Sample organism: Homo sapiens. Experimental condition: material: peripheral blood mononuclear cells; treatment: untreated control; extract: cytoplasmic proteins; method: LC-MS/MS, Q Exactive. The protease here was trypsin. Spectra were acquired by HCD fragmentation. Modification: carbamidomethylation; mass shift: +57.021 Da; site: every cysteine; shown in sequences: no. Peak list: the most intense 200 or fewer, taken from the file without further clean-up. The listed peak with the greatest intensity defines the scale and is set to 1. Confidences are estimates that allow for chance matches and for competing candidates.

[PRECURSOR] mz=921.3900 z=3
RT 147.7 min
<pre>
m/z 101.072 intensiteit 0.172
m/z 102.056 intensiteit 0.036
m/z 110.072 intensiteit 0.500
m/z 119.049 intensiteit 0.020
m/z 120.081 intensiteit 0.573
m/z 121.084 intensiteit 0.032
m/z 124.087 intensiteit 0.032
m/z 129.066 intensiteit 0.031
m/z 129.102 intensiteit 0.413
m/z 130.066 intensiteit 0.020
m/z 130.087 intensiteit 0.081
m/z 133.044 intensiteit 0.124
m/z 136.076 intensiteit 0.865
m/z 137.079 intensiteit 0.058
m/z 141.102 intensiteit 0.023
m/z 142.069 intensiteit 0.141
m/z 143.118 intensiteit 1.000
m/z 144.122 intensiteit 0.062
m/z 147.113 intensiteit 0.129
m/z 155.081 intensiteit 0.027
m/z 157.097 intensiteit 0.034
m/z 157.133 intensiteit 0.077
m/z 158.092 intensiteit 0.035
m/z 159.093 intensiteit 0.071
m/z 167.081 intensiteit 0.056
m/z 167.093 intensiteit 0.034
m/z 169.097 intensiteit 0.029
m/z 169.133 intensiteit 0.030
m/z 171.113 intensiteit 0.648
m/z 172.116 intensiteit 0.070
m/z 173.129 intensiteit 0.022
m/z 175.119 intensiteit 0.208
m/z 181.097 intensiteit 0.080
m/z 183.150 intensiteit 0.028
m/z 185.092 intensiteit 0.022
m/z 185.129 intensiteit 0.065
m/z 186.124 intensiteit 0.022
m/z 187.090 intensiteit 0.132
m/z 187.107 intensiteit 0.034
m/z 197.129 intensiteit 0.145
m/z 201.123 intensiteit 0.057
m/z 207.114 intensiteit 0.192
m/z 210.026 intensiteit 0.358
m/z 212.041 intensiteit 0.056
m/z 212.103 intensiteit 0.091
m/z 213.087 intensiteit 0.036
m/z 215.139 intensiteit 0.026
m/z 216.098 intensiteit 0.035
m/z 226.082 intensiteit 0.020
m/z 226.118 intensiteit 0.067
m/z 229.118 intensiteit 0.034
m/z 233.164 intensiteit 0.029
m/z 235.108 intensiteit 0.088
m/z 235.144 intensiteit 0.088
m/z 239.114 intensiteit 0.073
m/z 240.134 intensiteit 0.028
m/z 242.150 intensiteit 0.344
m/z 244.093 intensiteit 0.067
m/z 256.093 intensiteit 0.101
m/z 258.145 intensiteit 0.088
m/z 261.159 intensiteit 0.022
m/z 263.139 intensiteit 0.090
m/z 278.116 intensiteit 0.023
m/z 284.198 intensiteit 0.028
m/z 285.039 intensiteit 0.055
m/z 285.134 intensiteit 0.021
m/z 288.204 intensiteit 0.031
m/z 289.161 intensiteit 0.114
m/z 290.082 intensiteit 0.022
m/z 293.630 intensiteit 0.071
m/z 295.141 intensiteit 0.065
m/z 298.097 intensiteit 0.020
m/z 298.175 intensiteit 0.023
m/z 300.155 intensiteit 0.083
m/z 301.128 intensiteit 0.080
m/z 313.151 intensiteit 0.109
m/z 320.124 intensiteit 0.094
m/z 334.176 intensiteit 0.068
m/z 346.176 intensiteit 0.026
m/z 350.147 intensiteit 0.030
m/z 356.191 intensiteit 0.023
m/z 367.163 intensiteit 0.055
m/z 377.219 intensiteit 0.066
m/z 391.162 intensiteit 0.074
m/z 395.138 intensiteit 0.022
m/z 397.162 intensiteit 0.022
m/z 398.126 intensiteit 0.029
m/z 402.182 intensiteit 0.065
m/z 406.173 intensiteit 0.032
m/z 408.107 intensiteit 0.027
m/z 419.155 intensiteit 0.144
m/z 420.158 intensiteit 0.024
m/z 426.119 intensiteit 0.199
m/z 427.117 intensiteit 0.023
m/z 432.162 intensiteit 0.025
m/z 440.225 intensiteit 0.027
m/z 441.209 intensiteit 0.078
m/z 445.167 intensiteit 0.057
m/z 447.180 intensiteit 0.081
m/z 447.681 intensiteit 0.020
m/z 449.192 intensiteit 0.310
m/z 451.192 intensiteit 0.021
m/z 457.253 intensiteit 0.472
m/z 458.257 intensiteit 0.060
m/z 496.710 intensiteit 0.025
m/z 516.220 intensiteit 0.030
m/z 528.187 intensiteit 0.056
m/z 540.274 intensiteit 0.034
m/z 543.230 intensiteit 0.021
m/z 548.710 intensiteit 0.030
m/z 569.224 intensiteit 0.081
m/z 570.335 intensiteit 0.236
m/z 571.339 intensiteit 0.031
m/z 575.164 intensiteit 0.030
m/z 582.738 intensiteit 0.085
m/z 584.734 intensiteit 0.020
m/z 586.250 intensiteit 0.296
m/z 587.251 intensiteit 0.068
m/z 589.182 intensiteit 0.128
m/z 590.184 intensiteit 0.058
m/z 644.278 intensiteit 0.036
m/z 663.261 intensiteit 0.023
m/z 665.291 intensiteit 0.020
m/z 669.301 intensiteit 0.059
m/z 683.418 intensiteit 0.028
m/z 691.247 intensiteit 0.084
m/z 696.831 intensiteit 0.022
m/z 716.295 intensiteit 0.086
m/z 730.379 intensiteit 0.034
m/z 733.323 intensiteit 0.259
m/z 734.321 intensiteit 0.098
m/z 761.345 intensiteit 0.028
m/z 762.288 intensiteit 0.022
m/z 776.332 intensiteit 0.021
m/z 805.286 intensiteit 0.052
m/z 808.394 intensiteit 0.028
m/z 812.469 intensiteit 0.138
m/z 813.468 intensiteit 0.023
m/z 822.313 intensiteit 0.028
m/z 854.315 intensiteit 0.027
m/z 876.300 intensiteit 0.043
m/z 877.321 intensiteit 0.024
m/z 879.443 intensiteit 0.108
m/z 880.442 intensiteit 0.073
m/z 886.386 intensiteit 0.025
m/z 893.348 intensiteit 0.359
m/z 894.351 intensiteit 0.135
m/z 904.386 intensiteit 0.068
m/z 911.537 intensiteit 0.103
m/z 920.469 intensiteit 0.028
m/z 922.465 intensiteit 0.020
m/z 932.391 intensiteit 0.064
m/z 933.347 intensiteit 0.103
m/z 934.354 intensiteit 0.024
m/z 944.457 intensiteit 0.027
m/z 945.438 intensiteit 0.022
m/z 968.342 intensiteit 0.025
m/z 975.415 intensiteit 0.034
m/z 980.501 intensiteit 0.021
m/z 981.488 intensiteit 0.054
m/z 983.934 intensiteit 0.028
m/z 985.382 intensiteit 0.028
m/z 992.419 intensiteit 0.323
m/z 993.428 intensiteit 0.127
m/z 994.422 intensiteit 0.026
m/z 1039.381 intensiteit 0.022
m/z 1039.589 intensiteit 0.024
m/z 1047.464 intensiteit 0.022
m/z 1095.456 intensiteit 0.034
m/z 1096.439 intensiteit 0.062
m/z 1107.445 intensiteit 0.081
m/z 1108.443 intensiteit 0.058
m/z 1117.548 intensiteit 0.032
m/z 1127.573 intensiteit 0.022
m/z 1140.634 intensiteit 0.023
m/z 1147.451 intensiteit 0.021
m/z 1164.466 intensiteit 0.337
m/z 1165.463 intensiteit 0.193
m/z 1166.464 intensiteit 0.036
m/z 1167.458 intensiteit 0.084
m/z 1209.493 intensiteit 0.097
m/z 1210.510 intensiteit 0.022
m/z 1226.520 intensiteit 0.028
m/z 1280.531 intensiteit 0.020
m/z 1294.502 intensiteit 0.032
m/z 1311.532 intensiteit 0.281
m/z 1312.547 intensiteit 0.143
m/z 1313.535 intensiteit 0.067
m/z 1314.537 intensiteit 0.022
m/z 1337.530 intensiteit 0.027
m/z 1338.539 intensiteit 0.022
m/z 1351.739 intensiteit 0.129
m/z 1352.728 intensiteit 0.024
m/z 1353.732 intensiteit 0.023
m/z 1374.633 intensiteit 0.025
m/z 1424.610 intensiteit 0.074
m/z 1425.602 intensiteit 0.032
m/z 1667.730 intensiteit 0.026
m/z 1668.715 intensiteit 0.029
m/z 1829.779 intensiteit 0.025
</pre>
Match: GLAYCETHYNQ[Deamidated]LFGDVCFHCNR (50%) or GLAYCETHYNQLFGDVCFHCNR as its M+1 isotope (35%) or GLAYCETHYN[Deamidated]QLFGDVCFHCNR (10%)
From protein: LIM and senescent cell antigen-like-containing domain protein 1 (LIMS1, P48059)
Protein positions: 236-257
Taxon: Homo sapiens
Measured neutral mass: 2761.148 Da
Fragment annotation for the leading candidate:
175.119,y1 +R
289.161,y2 +N
449.192,y3 +C
586.250,y4 +H
293.630,y4++
733.323,y5 +F
367.163,y5++
893.348,y6 +C
447.180,y6++
992.419,y7 +V
496.710,y7++
1107.445,y8 +D
1164.466,y9 +G
582.738,y9++
1311.532,y10 +F
1424.610,y11 +L
171.113,b2 +GL
242.150,b3 +A
932.391,b8
1095.456,b9 +Y
1209.493,b10 +N
158.092,y1-NH3
432.162,y3-NH3
569.224,y4-NH3
716.295,y5-NH3
975.415,y15-H2O++
143.118,a2
157.133,internal LA-CO
185.129,internal LA
207.114,internal AY-CO
216.098,internal NQ[Deamidated]-CO
233.164,internal LF-CO
235.108,internal AY
239.114,internal TH
244.093,internal NQ[Deamidated]
261.159,internal LF
285.134,internal FH
290.082,internal CE
298.097,internal HC
301.128,internal HY
320.124,internal FGD
395.138,internal AYC
445.167,internal CFH
516.220,internal THYN
528.187,internal CETH
102.056,E immonium
110.072,H immonium
120.081,F immonium
133.044,C(cam) immonium
136.076,Y immonium
121.084,F immonium isotope
137.079,Y immonium isotope
144.122,a2 isotope
172.116,b2 isotope
447.681,y6++ isotope
587.251,y4 isotope
734.321,y5 isotope
894.351,y6 isotope
993.428,y7 isotope
994.422,y7 2nd isotope
1108.443,y8 isotope
1165.463,y9 isotope
1166.464,y9 2nd isotope
1425.602,y11 isotope